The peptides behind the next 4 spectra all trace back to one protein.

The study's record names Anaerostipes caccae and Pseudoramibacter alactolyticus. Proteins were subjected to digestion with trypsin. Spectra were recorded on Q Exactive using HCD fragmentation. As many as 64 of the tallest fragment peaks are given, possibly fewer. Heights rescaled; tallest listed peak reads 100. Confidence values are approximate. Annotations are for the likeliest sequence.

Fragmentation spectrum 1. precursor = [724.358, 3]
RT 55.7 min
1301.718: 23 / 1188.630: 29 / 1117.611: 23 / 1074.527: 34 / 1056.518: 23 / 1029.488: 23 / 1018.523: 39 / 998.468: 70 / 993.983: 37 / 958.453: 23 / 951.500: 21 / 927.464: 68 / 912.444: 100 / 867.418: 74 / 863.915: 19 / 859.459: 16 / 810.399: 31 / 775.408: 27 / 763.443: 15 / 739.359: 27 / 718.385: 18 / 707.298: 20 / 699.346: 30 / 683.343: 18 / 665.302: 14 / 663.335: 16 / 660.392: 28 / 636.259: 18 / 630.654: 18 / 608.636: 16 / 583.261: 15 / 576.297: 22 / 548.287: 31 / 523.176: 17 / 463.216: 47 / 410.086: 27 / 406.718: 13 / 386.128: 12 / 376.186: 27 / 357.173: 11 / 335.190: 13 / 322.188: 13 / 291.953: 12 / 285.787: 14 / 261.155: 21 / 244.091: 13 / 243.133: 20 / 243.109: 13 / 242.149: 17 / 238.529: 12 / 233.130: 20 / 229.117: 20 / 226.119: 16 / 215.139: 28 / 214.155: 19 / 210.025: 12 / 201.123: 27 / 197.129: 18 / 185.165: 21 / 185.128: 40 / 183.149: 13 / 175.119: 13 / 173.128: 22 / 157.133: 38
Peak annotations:
261.16 → y(3)
376.19 → y(4)
463.22 → y(5)
576.30 → y(6)
739.36 → y(7)
810.40 → y(8)
867.42 → y(9)
998.47 → y(10)
242.15 → b(2)
699.35 → b(8)
927.46 → b(10)
1074.53 → b(11)
1056.52 → b(11)-H2O
214.16 → a(2)
243.11 → internal GGQ
Hits: {"QISGAGGQLDFVMGAYLSN[+0.9840]GGK": "firm"}

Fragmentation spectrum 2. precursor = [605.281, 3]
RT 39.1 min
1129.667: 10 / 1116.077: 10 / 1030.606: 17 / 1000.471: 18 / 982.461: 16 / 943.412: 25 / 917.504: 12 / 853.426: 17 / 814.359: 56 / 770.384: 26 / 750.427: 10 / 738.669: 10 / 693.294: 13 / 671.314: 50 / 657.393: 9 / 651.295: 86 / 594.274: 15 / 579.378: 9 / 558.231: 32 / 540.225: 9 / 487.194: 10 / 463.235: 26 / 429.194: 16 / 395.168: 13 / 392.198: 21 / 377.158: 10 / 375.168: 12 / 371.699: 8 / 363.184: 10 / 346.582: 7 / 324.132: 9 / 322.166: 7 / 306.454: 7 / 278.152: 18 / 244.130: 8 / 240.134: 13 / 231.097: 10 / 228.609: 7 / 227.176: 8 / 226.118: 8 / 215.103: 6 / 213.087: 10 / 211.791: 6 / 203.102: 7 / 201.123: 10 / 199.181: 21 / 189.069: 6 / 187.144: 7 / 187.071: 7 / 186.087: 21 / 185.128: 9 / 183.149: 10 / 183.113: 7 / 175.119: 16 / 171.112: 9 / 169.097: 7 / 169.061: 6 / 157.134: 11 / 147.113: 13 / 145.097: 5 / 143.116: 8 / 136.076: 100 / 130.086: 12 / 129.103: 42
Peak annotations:
147.11 → y(1)
278.15 → y(2)
392.20 → y(3)
463.24 → y(4)
594.27 → y(5)
651.30 → y(6)
814.36 → y(7)
943.41 → y(8)
187.07 → b(2)
395.17 → b(4)
558.23 → b(5)
671.31 → b(6)
770.38 → b(7)
1000.47 → b(9)
129.10 → y(1)-H2O
130.09 → y(1)-NH3
375.17 → y(3)-NH3
169.06 → b(2)-H2O
377.16 → b(4)-H2O
540.23 → b(5)-H2O
853.43 → b(8)-H2O
982.46 → b(9)-H2O
183.11 → internal VT-H2O
186.09 → internal AN
189.07 → internal GM
201.12 → internal VT
203.10 → internal TE-CO
213.09 → internal TE-H2O
231.10 → internal TE
324.13 → internal N[+0.9840]AH
487.19 → internal N[+0.9840]AHY
136.08 → imm(Y)
Hits: {"AN[+0.9840]AHYIVTEYGMANMK": "good"}

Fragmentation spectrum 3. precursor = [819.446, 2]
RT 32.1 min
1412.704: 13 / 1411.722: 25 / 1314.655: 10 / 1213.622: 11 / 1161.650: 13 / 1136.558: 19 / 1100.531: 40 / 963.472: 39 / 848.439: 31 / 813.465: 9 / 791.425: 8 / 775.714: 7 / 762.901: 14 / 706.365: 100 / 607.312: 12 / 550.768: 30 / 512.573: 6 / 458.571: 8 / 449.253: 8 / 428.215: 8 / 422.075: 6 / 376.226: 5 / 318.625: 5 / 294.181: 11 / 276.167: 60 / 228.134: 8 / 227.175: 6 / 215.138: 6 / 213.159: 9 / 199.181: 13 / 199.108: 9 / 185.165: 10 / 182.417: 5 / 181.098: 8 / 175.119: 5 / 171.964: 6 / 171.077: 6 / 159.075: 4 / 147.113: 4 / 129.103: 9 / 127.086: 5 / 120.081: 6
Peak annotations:
175.12 → y(1)
276.17 → y(2)
791.43 → y(7)
848.44 → y(8)
963.47 → y(9)
1100.53 → y(10)
550.77 → y(10)++
1213.62 → y(11)
607.31 → y(11)++
1314.66 → y(12)
1411.72 → y(13)
706.37 → y(13)++
762.90 → y(14)++
227.18 → b(2)
199.18 → a(2)
181.10 → internal PT-H2O
185.17 → internal IV-CO
199.11 → internal PT
213.16 → internal IV
215.14 → internal TL
449.25 → internal PTLH
Hits: {"ILPTLHN[+0.9840]GSIVTDTR": "firm"}

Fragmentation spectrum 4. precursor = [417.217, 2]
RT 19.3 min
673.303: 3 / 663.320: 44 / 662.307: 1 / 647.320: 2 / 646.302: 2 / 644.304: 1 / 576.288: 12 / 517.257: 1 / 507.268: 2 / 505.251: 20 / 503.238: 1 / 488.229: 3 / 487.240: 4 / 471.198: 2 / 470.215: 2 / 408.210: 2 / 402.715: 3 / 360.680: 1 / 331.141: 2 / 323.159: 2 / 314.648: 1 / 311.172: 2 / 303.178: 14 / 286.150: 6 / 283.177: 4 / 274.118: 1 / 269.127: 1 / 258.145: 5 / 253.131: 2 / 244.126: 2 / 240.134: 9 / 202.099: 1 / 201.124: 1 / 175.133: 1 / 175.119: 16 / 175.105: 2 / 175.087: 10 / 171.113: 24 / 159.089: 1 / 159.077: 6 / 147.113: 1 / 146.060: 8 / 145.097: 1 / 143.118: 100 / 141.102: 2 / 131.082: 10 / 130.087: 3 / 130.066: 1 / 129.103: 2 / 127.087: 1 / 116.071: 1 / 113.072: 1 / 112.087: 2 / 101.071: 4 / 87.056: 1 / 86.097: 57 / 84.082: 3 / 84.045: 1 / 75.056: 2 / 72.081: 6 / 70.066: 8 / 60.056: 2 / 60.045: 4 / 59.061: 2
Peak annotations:
175.12 → y(1)
303.18 → y(2)
505.25 → y(3)
576.29 → y(4)
663.32 → y(5)
171.11 → b(2)
258.15 → b(3)
286.15 → y(2)-NH3
487.24 → y(3)-H2O
488.23 → y(3)-NH3
323.16 → y(5)-H2O++
240.13 → b(3)-H2O
311.17 → b(4)-H2O
143.12 → a(2)
408.21 → parent-H2O++
131.08 → internal SA-CO
159.08 → internal SA
201.12 → internal LS
274.12 → internal AW[+15.9949]
331.14 → internal W[+15.9949]Q
60.05 → imm(S)
84.05 → imm(Q-NH3)
86.10 → imm(L/I)
101.07 → imm(Q)
112.09 → imm(R-NH3)
159.09 → imm(W)
Hits: {"GLSAW[+15.9949]QR": "good"}

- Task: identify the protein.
  Butyryl-CoA:acetate CoA-transferase (ANACAC_01149, B0MC58, Anaerostipes caccae).

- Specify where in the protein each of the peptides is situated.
  QISGAGGQLDFVMGAYLSNGGK (337-358), ILPTLHNGSIVTDTR (378-392), ANAHYIVTEYGMANMK (393-408), GLSAWQR (409-415).

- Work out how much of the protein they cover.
  Out of 446 residues, 60; that is 13%.